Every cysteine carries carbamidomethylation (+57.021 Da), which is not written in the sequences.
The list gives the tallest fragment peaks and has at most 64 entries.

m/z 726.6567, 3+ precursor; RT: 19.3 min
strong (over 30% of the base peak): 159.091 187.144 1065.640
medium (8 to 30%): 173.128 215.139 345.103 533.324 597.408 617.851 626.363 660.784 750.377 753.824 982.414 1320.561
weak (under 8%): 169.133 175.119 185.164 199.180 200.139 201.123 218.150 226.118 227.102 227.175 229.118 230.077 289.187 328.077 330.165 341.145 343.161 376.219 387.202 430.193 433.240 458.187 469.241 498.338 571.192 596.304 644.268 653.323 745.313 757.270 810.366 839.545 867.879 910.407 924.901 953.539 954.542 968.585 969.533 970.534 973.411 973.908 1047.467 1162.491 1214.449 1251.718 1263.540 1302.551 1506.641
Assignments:
m/z 218.15: y2
m/z 289.19: y3
m/z 376.22: y4
m/z 433.24: y5
m/z 596.30: y6
m/z 653.32: y7
m/z 750.38: y8
m/z 910.41: y9
m/z 1047.47: y10
m/z 1162.49: y11
m/z 1263.54: y12
m/z 1320.56: y13
m/z 660.78: y13++
m/z 1506.64: y14
m/z 753.82: y14++
m/z 810.37: y15++
m/z 867.88: y16++
m/z 924.90: y17++
m/z 982.41: y18++
m/z 215.14: b2
m/z 330.17: b3
m/z 200.14: y2-H2O
m/z 201.12: y2-NH3
m/z 1302.55: y13-H2O
m/z 745.31: y14-NH3++
m/z 973.41: y18-H2O++
m/z 973.91: y18-NH3++
m/z 187.14: a2
m/z 229.12: ID internal
m/z 230.08: DN internal
m/z 343.16: IDN internal
m/z 345.10: DND internal
m/z 458.19: IDND internal
m/z 159.09: imm. W
Candidates:
1. TIDNDLWGTDHCPGYGSAAK (prob. 0.99)
Formula: C93H136N26O33S; Calculated monoisotopic mass: 2176.9484 Da; Precursor error: -0.1 ppm; Intensity explained: 68%; Protein: Pyrophosphate--fructose 6-phosphate 1-phosphotransferase (pfp, A3DCA6); Residues: 143-162; Observed mass: 2176.948 Da

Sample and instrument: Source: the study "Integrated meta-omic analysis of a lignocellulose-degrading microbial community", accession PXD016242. Sample details: organism: SEM1b microbial consortium (Ruminiclostridium thermocellum, Coprothermobacter proteolyticus, Methanothermobacter thermautotrophicus and others); material: cells from culture; medium: spruce cellulose medium; time: 13 h. Peptides were generated by digestion with trypsin. Mass spectrometer: Q Exactive. Fragmentation method: HCD.